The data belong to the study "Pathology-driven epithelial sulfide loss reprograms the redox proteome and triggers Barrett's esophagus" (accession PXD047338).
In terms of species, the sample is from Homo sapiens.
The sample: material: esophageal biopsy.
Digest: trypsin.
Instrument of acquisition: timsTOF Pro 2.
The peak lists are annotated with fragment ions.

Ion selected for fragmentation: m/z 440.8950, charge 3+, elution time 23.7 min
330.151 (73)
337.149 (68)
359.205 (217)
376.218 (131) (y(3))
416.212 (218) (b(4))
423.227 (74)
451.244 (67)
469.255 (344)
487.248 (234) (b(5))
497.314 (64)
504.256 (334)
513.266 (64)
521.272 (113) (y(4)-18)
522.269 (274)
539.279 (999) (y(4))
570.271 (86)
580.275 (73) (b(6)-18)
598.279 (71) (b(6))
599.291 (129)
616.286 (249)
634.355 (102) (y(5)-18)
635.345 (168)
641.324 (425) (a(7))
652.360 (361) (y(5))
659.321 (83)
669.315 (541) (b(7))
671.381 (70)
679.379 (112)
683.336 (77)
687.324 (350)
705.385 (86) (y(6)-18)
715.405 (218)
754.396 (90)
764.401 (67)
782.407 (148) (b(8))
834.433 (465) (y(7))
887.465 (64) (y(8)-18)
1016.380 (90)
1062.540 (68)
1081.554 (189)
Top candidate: SKAEAE(-18.01)ALYQTK
Estimated probability: 60%
Could also be: none of these - 40%